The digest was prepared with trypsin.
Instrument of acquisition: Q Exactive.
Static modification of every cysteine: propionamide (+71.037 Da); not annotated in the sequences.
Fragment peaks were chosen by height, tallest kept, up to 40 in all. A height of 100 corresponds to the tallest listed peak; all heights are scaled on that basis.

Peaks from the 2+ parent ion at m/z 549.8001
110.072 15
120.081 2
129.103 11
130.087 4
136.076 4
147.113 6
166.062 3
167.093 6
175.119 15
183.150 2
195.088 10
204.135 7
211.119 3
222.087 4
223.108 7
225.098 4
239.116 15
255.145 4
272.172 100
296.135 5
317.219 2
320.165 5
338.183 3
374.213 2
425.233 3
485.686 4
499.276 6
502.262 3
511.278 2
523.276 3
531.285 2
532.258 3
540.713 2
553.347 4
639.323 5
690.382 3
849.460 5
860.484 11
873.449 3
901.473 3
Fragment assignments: [(147.113, "y1+ +K"), (204.135, "y2+ +G"), (317.219, "y3+ +L"), (690.382, "y7+"), (860.484, "y9+ +GL"), (499.276, "y10++ +H"), (239.116, "b2+ +TH"), (296.135, "b3+ +G"), (129.103, "y1-H2O+"), (130.087, "y1-NH3+"), (211.119, "a2+"), (110.072, "Imm-H")]
Rank 1: THGLTASNLGK (confidence 99%)
Mods: none
Theoretical neutral mass: 1097.5829 Da
Share of listed intensity explained: 29%
Bond coverage: 7 of 10
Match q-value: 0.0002
Measured neutral mass: 1097.586 Da
Order not fixed by the main ion series: T5-N8